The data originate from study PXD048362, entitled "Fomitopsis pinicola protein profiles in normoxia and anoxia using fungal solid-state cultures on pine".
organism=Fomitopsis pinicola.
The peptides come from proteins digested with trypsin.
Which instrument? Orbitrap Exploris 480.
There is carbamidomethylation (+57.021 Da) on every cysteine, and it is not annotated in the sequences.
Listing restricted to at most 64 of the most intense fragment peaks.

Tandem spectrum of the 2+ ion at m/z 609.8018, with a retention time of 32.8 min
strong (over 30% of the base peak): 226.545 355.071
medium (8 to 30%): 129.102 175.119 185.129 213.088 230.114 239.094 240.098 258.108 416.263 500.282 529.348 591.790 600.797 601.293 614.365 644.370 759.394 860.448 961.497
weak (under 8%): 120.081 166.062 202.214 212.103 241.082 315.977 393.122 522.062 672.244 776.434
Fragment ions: y1 +R = 175.12 | y3 +LQ = 416.26 | y4 +I = 529.35 | y5 +D = 644.37 | y6 +D = 759.39 | y7 +T = 860.45 | y8 +T = 961.50 | b2 +QE = 258.11 | b2-H2O = 240.10 | b2-NH3 = 241.08 | b6-H2O = 672.24 | a2 = 230.11 | precursor-H2O 2+ = 600.80 | precursor-NH3 2+ = 601.29
Best hit: QETTDDILQR, probability 99%
Mods: none
Source protein: FAD dependent oxidoreductase domain-containing protein (FOMPIDRAFT_93426, S8DNT0)
Location: 208-217
Measured neutral mass: 1217.589 Da
Stretches of unproven order: Q1-E2, L8-Q9